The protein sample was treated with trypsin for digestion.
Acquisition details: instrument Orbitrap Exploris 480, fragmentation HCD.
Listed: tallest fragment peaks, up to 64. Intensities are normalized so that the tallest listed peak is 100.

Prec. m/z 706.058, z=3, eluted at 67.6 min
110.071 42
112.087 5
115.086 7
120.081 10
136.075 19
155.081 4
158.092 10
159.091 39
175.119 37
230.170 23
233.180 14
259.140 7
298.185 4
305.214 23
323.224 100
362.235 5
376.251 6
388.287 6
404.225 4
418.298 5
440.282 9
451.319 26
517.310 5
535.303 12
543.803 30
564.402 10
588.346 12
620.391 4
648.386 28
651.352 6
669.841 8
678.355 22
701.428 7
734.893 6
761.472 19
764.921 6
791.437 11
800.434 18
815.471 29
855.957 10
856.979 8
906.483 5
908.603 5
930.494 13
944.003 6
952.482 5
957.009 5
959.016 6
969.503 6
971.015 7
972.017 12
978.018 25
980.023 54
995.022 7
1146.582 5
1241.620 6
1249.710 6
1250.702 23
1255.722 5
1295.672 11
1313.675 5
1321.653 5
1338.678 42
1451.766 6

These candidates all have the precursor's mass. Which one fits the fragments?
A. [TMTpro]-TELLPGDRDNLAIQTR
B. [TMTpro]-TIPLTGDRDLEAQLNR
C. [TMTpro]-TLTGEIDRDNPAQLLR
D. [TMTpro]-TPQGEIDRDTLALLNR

Answer: A

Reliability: 99%
Identified fragments:
y12-17 1338.678
y1 175.119
y9(2+) 543.803
y7 815.471
b3 648.386
whole tag 305.214
y12(2+) 678.355
b4 761.472
b12(2+) 800.434
y8 930.494
b2 535.303
y5 588.346
y14(2+) 791.437
y15(2+) 855.957
y1-17 158.092
b13(2+) 856.979
y12-17(2+) 669.841
y6 701.428
y2-17 259.140
b11(2+) 764.921
b9(2+) 651.352
y13-17 1451.766
y11-17 1241.620
y13(2+) 734.893
y4 517.310
R-17 immonium 112.087
a3 620.391
y3 404.225